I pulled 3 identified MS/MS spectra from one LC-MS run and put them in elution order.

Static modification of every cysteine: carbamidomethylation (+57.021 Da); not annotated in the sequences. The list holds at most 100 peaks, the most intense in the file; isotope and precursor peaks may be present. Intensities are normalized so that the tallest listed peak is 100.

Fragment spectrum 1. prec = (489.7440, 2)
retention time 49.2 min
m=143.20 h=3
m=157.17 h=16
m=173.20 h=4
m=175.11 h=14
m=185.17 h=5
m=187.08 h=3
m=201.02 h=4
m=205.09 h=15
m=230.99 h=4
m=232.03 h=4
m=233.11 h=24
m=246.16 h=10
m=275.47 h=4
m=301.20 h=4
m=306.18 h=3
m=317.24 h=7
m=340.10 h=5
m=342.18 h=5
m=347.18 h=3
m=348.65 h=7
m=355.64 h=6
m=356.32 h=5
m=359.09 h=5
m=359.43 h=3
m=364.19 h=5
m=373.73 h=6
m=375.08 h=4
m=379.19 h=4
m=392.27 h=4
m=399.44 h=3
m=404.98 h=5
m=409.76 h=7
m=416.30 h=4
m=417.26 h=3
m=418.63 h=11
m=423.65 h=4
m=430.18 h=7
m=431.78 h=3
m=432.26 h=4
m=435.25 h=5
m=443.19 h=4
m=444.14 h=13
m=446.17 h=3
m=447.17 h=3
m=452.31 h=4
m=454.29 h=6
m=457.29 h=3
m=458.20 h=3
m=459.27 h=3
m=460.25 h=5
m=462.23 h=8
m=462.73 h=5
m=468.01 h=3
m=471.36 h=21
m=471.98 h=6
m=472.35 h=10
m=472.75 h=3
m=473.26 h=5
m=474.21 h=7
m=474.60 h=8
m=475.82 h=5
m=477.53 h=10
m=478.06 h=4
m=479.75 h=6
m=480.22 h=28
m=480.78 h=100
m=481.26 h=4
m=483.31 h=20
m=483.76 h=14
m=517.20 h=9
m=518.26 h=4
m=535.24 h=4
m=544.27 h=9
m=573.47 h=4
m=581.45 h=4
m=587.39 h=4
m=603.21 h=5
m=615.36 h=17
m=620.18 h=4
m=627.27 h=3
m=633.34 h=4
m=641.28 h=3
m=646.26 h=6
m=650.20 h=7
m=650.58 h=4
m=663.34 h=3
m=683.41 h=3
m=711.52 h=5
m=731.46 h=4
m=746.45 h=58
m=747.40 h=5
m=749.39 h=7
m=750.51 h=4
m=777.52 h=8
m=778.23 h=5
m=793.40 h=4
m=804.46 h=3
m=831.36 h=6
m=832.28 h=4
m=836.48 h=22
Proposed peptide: TMMANALAR (very strong)
Chemical formula: C39H71N13O12S2; Backbone bonds with an ion: 6 of 8; From protein: AAA+ ATPase domain-containing protein (AB1Y20_014482, A0AB34IG02); Species: Prymnesium parvum
Marked peaks:
ion	m/z
y1	175.11
y2	246.16
y5	544.27
y6	615.36
y7	746.45
b2	233.11
b3	364.19
b4	435.25
b6	620.18
b8	804.46
y1-H2O	157.17
y3-NH3	342.18
b6-NH3	603.21
a2	205.09
precursor-H2O^2	480.78
y7 isotope	747.40

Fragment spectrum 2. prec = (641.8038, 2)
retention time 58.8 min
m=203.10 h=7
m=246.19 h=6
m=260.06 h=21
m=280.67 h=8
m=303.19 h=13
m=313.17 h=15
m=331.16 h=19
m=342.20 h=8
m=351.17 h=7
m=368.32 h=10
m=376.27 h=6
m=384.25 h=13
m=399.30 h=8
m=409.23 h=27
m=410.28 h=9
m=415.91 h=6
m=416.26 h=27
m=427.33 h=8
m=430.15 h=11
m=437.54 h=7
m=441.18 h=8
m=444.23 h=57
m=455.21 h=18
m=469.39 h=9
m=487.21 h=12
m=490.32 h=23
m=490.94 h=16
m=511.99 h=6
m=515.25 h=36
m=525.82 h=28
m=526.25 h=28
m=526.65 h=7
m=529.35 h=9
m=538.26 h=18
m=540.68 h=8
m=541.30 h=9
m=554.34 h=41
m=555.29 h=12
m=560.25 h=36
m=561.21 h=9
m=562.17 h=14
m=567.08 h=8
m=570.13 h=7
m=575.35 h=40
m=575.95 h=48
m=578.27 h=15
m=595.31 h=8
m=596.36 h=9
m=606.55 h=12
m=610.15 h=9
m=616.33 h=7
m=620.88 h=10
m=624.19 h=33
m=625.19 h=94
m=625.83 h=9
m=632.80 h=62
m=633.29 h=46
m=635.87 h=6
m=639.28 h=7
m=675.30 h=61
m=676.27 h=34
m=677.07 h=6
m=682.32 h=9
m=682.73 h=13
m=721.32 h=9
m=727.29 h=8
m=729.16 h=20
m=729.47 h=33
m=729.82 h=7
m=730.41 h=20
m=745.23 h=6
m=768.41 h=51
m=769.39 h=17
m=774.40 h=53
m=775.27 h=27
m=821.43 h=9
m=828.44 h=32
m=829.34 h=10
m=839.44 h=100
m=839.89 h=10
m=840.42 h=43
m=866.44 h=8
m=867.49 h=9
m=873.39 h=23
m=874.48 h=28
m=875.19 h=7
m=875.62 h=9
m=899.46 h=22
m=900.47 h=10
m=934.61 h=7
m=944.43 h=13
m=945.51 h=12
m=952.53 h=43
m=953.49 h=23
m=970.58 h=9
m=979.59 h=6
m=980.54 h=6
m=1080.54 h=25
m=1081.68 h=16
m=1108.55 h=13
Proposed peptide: AMGALAETEYAR (very strong)
Chemical formula: C54H87N15O19S; Backbone bonds with an ion: 11 of 11; From protein: WW domain-containing protein (AB1Y20_023144, A0AB34JDW2); Species: Prymnesium parvum
Marked peaks:
ion	m/z
y2	246.19
y3	409.23
y4	538.26
y5	639.28
y6	768.41
y7	839.44
y8	952.53
y10	1080.54
y11^2	606.55
b2	203.10
b3	260.06
b4	331.16
b5	444.23
b6	515.25
b9	874.48
b11	1108.55
y7-H2O	821.43
y8-H2O	934.61
b4-H2O	313.17
a4	303.19
a5	416.26
a7	616.33
precursor-H2O^2	632.80
y3 isotope	410.28
y6 isotope	769.39
y8 isotope	953.49
y10 isotope	1081.68

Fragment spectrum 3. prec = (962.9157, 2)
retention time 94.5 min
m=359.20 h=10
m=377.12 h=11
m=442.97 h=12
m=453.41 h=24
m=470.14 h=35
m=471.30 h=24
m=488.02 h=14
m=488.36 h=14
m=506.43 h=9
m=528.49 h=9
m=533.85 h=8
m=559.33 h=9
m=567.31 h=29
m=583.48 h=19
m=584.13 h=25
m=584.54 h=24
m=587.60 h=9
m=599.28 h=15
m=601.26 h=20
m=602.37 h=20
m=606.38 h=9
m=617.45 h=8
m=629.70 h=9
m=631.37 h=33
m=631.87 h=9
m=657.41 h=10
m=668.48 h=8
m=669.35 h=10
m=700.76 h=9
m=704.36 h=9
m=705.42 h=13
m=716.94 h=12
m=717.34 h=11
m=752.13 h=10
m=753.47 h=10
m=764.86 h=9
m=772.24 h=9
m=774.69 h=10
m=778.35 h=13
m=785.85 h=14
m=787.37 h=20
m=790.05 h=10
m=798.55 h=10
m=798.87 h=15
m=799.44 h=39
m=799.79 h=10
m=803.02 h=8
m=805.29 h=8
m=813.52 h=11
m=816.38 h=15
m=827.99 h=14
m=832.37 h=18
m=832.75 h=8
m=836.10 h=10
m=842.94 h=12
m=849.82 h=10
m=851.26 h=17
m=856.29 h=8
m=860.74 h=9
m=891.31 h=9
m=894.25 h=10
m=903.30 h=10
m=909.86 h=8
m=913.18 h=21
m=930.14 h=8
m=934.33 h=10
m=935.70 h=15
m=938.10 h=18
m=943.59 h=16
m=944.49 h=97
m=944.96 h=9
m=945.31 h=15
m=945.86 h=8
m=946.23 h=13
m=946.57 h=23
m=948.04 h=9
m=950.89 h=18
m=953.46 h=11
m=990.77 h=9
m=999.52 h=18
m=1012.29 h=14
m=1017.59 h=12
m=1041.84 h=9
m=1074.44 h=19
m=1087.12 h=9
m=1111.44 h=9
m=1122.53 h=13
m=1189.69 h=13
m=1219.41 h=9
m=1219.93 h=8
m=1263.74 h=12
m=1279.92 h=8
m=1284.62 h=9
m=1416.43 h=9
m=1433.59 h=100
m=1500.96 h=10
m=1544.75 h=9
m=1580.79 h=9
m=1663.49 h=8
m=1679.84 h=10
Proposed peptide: SFEQPFDGAFGTSEYSR (very strong)
Chemical formula: C86H117N21O30; Backbone bonds with an ion: 7 of 16; From protein: DUF6816 domain-containing protein (AB1Y20_007106, A0AB34IZH8); Species: Prymnesium parvum
Marked peaks:
ion	m/z
y7	799.44
y8	946.57
y9	1017.59
y10	1074.44
y13	1433.59
y13^2	717.34
b7	851.26
b12	1284.62
b15	1663.49
b8-NH3	891.31

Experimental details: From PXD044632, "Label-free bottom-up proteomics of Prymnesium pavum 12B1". The specimen is from Prymnesium parvum. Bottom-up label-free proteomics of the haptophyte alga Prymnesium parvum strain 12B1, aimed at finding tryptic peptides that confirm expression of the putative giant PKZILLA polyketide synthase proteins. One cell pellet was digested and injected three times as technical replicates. Digest: trypsin. These are CID spectra acquired on Orbitrap Fusion. MS2 resolution: low (0.5 m/z tolerance).